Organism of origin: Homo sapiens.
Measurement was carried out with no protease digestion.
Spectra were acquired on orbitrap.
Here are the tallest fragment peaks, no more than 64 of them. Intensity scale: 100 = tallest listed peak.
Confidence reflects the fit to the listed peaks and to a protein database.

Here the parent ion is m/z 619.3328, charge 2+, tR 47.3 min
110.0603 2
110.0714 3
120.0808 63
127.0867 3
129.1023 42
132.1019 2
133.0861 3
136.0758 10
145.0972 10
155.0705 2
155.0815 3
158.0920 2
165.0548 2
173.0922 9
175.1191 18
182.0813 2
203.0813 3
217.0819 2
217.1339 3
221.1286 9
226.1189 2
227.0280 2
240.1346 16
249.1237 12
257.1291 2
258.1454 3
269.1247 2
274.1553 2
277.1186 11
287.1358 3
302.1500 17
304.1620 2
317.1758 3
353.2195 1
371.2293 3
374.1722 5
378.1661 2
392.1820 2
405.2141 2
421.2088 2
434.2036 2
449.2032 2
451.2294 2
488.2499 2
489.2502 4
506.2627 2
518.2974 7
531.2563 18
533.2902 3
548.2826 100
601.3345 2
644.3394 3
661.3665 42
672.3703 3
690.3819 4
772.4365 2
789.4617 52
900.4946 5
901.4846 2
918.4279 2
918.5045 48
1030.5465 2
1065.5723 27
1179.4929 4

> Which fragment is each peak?
175.1191 y1 +R, 304.1620 y2 +E, 451.2294 y3 +F, 548.2826 y4 +P, 661.3665 y5 +I, 789.4617 y6 +K, 918.5045 y7 +E, 1065.5723 y8 +F, 533.2902 y8^2, 173.0922 b2 +AT, 449.2032 b4 +FE, 690.3819 b6 +KI, 158.0920 y1-NH3, 287.1358 y2-NH3, 434.2036 y3-NH3, 531.2563 y4-NH3, 644.3394 y5-NH3, 772.4365 y6-NH3, 900.4946 y7-H2O, 901.4846 y7-NH3, 155.0815 b2-H2O, 302.1500 b3-H2O, 672.3703 b6-H2O, 145.0972 a2, 421.2088 a4, 221.1286 internal-TF-CO, 240.1346 internal-EK-H2O, 249.1237 internal-TF, 258.1454 internal-EK, 277.1186 internal-FE, 353.2195 internal-EKI-H2O, 371.2293 internal-EKI, 374.1722 internal-PFE, 378.1661 internal-TFE, 405.2141 internal-FEK, 506.2627 internal-TFEK, 518.2974 internal-FEKI, 120.0808 imm F

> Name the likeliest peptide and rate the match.
1. ATFEKIPFER (prob. 99%)

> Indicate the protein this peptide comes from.
Fatty acyl-CoA reductase 2 (FAR2, Q96K12), residues 324 to 333.